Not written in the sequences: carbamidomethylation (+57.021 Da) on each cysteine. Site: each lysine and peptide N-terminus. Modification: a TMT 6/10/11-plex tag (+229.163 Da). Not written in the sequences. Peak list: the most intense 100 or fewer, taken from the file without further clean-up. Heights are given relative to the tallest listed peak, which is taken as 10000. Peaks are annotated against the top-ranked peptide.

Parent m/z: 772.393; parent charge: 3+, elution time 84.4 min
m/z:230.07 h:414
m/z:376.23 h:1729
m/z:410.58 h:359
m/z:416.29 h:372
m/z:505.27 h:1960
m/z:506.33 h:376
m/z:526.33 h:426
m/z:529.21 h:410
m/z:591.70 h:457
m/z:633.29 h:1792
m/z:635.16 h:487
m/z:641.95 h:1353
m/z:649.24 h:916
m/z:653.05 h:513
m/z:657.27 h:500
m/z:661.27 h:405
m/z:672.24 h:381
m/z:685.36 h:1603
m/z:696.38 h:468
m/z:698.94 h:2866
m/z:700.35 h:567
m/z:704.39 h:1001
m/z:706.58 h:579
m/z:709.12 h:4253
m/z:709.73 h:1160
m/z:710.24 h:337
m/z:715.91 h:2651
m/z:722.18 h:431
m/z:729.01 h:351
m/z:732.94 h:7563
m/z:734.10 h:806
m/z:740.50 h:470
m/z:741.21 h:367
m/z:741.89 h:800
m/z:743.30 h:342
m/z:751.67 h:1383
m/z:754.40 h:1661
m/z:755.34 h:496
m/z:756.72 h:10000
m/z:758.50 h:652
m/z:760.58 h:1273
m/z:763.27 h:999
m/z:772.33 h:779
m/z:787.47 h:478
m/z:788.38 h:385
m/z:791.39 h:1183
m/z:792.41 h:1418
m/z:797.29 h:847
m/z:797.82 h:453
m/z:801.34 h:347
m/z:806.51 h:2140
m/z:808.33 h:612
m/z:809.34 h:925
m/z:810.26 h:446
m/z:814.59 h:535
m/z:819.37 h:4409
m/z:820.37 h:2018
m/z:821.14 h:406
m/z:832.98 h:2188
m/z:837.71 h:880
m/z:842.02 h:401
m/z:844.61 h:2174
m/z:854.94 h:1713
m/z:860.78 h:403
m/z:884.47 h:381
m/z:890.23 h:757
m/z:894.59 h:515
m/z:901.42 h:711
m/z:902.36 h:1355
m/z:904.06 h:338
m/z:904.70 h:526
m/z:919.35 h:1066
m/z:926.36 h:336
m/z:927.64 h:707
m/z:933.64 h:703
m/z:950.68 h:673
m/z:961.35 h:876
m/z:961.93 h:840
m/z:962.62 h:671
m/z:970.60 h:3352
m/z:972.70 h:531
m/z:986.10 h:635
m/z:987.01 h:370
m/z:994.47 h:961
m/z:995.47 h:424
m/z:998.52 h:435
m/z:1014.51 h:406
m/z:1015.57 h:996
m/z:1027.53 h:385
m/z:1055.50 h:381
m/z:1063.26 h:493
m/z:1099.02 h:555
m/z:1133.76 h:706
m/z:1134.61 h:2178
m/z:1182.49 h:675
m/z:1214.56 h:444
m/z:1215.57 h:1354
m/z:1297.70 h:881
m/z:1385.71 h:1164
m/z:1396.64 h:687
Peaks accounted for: 376.23 y1, 505.27 y2, 633.29 y3, 704.39 y4, 791.39 y5, 919.35 y6, 1133.76 y8, 661.27 y10^2+, 696.38 b4, 809.34 b5, 994.47 b7, 526.33 b8^2+, 1182.49 b9, 1297.70 b10, 649.24 b10^2+, 1396.64 b11, 698.94 b11^2+, 763.27 b12^2+, 806.51 b13^2+, 842.02 b14^2+, 970.60 b16^2+, 901.42 y6-H2O, 902.36 y6-NH3, 416.29 b2-H2O, 797.29 b13-H2O^2+, 832.98 b14-H2O^2+, 506.33 y2 isotope, 810.26 b5 isotope, 995.47 b7 isotope
Candidates, best first:
* FGMMLGQGMDVQSAQEK	90%
Mods: only the fixed ones | Calculated monoisotopic mass: 2314.1525 Da | Backbone bonds with an ion: 12 of 16 | Organism: Escherichia coli | Precursor neutral mass: 2314.157 Da | Residues the ladder does not order: F1-M4, G6-Q7

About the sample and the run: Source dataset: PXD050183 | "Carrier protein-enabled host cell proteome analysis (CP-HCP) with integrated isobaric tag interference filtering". The sample material stems from Escherichia coli. Recorded for this sample: strain: DH5-alpha; material: cell lysate digest; medium: LB broth. Proteins were cut into peptides with trypsin. Spectra were recorded on Orbitrap Fusion using CID fragmentation. Fragment tolerance: 0.5 m/z.